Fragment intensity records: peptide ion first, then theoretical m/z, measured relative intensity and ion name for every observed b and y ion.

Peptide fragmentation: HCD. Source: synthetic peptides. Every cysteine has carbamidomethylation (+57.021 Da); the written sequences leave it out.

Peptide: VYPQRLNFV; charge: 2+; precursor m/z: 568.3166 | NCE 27
118.086 ... 2 [y1]
263.139 ... 13 [b2]
265.155 ... 3 [y2]
437.251 ... 100 [y7++]
648.383 ... 3 [y5]
757.436 ... 2 [b6]
776.441 ... 4 [y6]
871.478 ... 2 [b7]
873.494 ... 91 [y7]

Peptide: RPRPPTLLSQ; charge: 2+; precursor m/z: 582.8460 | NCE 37
147.076 ... 100 [y1]
234.108 ... 68 [y2]
254.161 ... 20 [b2]
347.193 ... 7 [y3]
353.211 ... 15 [b6++]
409.753 ... 47 [b7++]
410.262 ... 32 [b3]
466.295 ... 41 [b8++]
509.811 ... 42 [b9++]
561.324 ... 7 [y5]
755.430 ... 47 [y7]
818.500 ... 14 [b7]
911.531 ... 19 [y8]
931.584 ... 12 [b8]
1008.584 ... 76 [y9]

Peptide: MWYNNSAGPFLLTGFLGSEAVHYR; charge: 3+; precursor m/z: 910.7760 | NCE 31
175.119 ... 12 [y1]
318.127 ... 74 [b2]
338.182 ... 16 [y2]
431.214 ... 3 [y7++]
459.725 ... 6 [y8++]
475.241 ... 31 [y3]
481.190 ... 10 [b3]
516.267 ... 8 [y9++]
574.310 ... 12 [y4]
589.801 ... 3 [y10++]
595.233 ... 2 [b4]
618.312 ... 3 [y11++]
645.347 ... 23 [y5]
668.836 ... 7 [y12++]
709.276 ... 5 [b5]
725.378 ... 5 [y13++]
774.389 ... 12 [y6]
796.308 ... 2 [b6]
861.421 ... 21 [y7]
867.345 ... 2 [b7]
903.981 ... 10 [y16++]
918.443 ... 100 [y8]
924.367 ... 4 [b8]
932.491 ... 17 [y17++]
968.010 ... 6 [y18++]
1011.526 ... 8 [y19++]
1021.420 ... 2 [b9]
1031.527 ... 43 [y9]
1068.547 ... 5 [y20++]
1125.569 ... 5 [y21++]
1168.488 ... 7 [b10]
1178.595 ... 19 [y10]
1207.100 ... 7 [y22++]
1235.617 ... 55 [y11]
1281.572 ... 3 [b11]
1336.664 ... 71 [y12]
1449.749 ... 33 [y13]
1562.833 ... 9 [y14]
1806.954 ... 3 [y16]
1863.975 ... 4 [y17]
1935.012 ... 2 [y18]